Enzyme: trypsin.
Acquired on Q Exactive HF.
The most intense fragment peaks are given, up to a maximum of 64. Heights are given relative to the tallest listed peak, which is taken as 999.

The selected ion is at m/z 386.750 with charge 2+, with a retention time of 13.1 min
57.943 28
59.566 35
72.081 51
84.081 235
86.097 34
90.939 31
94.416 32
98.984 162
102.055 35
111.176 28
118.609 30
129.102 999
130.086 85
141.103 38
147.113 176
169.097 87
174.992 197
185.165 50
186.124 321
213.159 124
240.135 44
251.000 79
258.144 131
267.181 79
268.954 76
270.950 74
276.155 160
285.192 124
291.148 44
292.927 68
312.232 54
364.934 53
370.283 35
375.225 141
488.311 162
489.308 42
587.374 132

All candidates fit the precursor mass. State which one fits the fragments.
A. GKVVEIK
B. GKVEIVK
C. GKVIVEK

C (GKVIVEK).

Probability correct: 0.99
Marked peaks:
mz,ion
147.113,y1
276.155,y2
375.225,y3
488.311,y4
587.374,y5
186.124,b2
285.192,b3
129.102,y1-H2O
130.086,y1-NH3
258.144,y2-H2O
169.097,b2-NH3
267.181,b3-H2O
72.081,Imm-V
84.081,Imm-K-NH3
86.097,Imm-L/I
102.055,Imm-E